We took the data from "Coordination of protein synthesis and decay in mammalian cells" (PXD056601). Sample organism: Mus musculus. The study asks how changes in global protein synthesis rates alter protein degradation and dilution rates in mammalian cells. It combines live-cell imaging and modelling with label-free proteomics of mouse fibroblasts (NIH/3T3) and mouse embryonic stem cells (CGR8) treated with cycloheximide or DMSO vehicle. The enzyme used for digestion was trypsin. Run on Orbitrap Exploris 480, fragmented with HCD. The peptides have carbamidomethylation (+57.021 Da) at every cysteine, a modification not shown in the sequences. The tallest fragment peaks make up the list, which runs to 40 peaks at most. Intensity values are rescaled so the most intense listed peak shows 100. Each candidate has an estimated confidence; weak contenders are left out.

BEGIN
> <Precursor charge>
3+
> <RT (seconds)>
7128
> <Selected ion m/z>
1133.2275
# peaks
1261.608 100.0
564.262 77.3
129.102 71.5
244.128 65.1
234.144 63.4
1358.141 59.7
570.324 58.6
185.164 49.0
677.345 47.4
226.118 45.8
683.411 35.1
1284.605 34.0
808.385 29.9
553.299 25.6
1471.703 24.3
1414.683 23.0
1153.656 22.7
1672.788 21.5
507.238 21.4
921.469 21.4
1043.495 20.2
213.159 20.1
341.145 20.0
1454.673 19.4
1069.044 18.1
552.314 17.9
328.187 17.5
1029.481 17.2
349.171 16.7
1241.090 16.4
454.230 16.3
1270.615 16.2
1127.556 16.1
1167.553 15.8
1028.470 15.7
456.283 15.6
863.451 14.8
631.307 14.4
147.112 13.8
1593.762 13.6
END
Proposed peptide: LVDKNIFSFYLNRDPEGQPGGELMLGGTDSK
Reliability: 99%
Other possibilities: none
Formula: C150H233N39O49S
Theoretical neutral mass: 3396.6660 Da
Precursor mass error: -1.6 ppm
Bonds covered: 19 of 30
Observed mass: 3396.661 Da
Order taken from the database: L1-V2, Y10-L11, N12-D14, P15-Q18, P19-E22, G27-T28
Annotated peaks:
m/z 129.102: y1-H2O
m/z 147.112: y1
m/z 185.164: a2
m/z 213.159: b2
m/z 226.118: int. QP
m/z 234.144: y2
m/z 244.128: int. DK
m/z 328.187: b3
m/z 341.145: int. PGGE
m/z 349.171: y3
m/z 454.230: int. PGGEL
m/z 456.283: b4
m/z 507.238: y5
m/z 552.314: b5-H2O
m/z 553.299: b5-NH3
m/z 564.262: y6
m/z 570.324: b5
m/z 631.307: y13^2
m/z 677.345: y7
m/z 683.411: b6
m/z 808.385: y8
m/z 863.451: b14^2
m/z 921.469: y9
m/z 1029.481: y20^2
m/z 1069.044: b18^2
m/z 1127.556: prec-NH3^3
m/z 1167.553: y22^2
m/z 1241.090: y23^2
m/z 1261.608: y13
m/z 1284.605: y24^2
m/z 1358.141: y25^2
m/z 1414.683: y26^2
m/z 1471.703: y27^2
m/z 1672.788: y17